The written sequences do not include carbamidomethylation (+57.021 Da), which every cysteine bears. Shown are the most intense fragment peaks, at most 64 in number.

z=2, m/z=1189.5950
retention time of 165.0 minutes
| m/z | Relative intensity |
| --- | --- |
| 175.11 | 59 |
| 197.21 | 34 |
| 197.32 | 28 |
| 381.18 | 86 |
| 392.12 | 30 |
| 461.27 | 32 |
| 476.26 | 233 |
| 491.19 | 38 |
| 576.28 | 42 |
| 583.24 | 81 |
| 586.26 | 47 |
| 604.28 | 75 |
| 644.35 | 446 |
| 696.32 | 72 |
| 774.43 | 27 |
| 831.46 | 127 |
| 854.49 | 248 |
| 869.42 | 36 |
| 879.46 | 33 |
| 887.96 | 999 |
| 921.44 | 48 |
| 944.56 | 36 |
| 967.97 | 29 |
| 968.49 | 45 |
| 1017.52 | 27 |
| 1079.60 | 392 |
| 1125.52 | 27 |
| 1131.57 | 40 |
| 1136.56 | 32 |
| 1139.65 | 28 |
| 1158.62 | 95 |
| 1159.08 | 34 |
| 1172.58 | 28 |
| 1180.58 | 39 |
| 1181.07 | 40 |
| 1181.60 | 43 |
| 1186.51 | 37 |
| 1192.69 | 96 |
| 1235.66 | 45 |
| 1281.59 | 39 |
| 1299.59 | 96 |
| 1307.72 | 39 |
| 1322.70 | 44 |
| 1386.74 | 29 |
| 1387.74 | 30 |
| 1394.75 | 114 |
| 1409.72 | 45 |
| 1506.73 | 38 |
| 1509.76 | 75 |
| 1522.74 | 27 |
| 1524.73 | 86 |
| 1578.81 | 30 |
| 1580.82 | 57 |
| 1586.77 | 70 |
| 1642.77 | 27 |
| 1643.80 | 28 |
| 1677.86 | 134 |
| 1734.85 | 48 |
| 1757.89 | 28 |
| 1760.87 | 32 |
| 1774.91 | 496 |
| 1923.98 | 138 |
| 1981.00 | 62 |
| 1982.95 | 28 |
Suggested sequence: VLSSGCPPADSDLPQPLPAPGFR [confident]
PTMs: only the fixed ones
Monoisotopic mass: 2377.1736 Da
Matched intensity: 71%
Backbone bonds with an ion: 12 of 22
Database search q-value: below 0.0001
Measured neutral mass: 2377.175 Da
Peak labels: 887.96 = y17^2, 1774.91 = y17, 644.35 = y6, 1079.60 = y10, 854.49 = y8, 476.26 = y4, 1677.86 = y16, 1394.75 = y13, 1192.69 = y11, 1299.59 = b13, 381.18 = int. PPAD, 583.24 = int. PPADSD, 604.28 = b6, 1509.76 = y14, 1580.82 = y15, 1734.85 = b17, 586.26 = b6-H2O, 576.28 = a6, 1307.72 = y12, 1180.58 = p-H2O^2, 1281.59 = b13-H2O, 1186.51 = b12, 869.42 = b9, 879.46 = y17-NH3^2, 392.12 = int. SSGC, 967.97 = y18^2, 1757.89 = y17-NH3, 1982.95 = b20-NH3

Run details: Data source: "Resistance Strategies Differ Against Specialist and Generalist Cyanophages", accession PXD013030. Experimental condition: organism: Synechococcus; treatment: cyanophage infection. Proteins were subjected to digestion with trypsin. Instrument: Q Exactive (fragmentation by HCD).